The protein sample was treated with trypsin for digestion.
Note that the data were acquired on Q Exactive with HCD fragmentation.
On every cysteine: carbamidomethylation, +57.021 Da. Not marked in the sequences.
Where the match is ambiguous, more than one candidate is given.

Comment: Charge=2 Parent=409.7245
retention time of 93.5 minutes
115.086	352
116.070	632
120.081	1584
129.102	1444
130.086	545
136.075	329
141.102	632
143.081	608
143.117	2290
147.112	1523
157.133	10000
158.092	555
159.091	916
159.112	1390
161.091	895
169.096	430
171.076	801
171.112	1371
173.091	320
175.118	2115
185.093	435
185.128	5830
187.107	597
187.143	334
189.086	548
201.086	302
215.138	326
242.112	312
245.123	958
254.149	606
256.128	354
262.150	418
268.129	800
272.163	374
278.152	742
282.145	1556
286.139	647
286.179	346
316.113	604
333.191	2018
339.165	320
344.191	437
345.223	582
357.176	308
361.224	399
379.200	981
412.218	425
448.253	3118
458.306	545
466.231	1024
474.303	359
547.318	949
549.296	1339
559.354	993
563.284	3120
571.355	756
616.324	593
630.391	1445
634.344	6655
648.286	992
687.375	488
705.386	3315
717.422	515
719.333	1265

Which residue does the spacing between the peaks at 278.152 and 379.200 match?
Subtraction gives 101.048, which matches the residue mass of threonine (T) (101.048).

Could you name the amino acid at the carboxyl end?
K, that is, lysine.

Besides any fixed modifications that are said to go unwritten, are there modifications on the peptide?
Negative.

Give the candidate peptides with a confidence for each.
{"ALAPSTMK": "very high"}

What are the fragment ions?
{"y1-H2O": 129.102, "y1-NH3": 130.086, "y1": 147.112, "a2": 157.133, "b2": 185.128, "internal-APS": 256.128, "internal-PST-H2O": 268.129, "y2": 278.152, "y5²⁺": 282.145, "internal-PST": 286.139, "internal-APST": 357.176, "y3": 379.200, "y4": 466.231, "y5": 563.284}

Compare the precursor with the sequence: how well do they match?
The theoretical m/z is 409.7257, which gives an error of -2.8 ppm.